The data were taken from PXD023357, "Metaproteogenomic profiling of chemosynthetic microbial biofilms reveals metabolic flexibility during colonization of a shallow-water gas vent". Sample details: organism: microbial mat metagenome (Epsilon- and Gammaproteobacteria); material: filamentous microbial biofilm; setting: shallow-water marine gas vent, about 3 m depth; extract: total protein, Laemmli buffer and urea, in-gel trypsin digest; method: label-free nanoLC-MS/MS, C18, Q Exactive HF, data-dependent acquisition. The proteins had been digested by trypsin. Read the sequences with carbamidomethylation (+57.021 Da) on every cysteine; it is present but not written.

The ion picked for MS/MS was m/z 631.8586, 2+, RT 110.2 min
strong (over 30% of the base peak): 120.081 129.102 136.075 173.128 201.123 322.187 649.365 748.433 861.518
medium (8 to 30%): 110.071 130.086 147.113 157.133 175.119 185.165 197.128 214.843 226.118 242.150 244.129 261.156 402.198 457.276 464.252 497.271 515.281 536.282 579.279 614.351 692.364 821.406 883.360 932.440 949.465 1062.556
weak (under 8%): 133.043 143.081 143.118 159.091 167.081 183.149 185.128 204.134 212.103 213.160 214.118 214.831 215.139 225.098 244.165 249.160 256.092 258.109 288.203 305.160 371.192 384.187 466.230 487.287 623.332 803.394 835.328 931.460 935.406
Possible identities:
1. ASDKLVLVDFR 0.99
Mods: none | Molecular formula: C57H95N15O17 | Error: -0.3 ppm | Explained intensity: 40% | Bonds covered: 6 of 10 | Neutral mass: 1261.703 Da | Specificity: one end was not made by the enzyme | Order taken from the database: A1-K4, V8-D9
Peak annotations:
- immonium F, 120.081
- y1, 175.119
- b3-H2O, 256.092
- y2-NH3, 305.160
- y2, 322.187
- b4-H2O, 384.187
- b4, 402.198
- a5, 487.287
- b5-H2O, 497.271
- b5, 515.281
- y4, 536.282
- b6, 614.351
- y5, 649.365
- y6, 748.433
- y7, 861.518